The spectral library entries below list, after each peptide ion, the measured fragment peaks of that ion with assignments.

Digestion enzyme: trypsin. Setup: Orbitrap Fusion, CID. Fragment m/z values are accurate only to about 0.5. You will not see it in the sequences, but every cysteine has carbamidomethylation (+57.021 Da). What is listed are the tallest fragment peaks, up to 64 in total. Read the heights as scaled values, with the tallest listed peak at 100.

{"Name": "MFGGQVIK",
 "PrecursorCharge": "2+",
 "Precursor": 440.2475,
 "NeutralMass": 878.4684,
 "peak_list": [[147.08,1],[199.18,1],[206.14,4],[234.00,1],[251.15,42,"a2"],[252.12,6],[260.14,1],[279.14,27,"b2"],[280.24,3],[336.06,2,"b3"],[359.20,1],[373.52,1],[374.47,3],[375.16,1],[384.00,1],[395.96,1],[404.14,1],[405.11,2],[410.48,1],[416.41,5],[417.94,3],[419.24,5],[419.97,1],[421.07,1],[421.88,3],[422.66,3],[425.78,2],[426.65,1],[427.58,1],[428.28,1],[429.42,2],[430.43,3],[431.50,10,"prec-18^2+"],[432.23,3],[434.21,2],[519.90,1],[523.76,3],[530.22,2],[544.43,2,"y5"],[560.36,2],[588.21,2],[601.43,100,"y6"],[602.42,23,"y6 iso1"],[603.29,4],[654.43,2],[733.41,3,"b7"],[748.47,27,"y7"],[749.48,9,"y7 iso1"]]}
Certainty: 99%